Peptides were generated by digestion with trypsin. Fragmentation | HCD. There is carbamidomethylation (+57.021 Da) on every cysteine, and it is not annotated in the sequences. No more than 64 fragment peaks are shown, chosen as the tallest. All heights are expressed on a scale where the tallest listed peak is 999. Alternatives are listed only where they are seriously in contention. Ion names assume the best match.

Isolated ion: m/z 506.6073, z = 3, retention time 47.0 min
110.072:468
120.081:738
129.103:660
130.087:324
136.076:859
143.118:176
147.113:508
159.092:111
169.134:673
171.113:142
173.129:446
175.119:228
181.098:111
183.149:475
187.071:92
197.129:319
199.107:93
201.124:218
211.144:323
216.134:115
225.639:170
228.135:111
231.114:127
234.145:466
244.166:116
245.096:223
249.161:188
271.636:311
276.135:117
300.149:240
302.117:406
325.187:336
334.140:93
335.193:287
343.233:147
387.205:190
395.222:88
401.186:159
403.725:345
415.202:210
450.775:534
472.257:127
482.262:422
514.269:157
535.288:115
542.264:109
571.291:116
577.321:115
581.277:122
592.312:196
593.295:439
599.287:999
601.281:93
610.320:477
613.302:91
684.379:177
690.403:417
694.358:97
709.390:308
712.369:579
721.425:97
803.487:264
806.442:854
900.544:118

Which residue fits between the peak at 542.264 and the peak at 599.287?
The difference is 57.023, which corresponds to glycine (G), residue mass 57.021.

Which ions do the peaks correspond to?
599.287  b6
806.442  y7
120.081  F immonium
169.134  a2
129.103  y1-18
712.369  b7
147.113  y1
610.320  y5
234.145  y2
593.295  y5-17
482.262  y4
302.117  int PM(ox)G
403.725  y7^2+
325.187  int PVQ
130.087  y1-17
197.129  b2
709.390  y6
335.193  y3
245.096  int PM(ox)
415.202  int PM(ox)GL
592.312  y5-18
684.379  a7
143.118  int GL-28
514.269  a5
171.113  int GL
472.257  int PVQF
581.277  b6-18
276.135  int QF
571.291  a6
216.134  y2-18
535.288  b6-64
181.098  int PT-18
228.135  int VQ
542.264  b5
694.358  b7-18
199.107  int PT
613.302  int PTPM(ox)GL

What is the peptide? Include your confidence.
{"VPTPM(ox)GLPVQFTSK": "confident, 98%"}
Likely interfering peptide: LPIIETLSK (2+, m/z 507.32): b2 211.144, y5 577.321, y6 690.403, y7 803.487, y8 900.544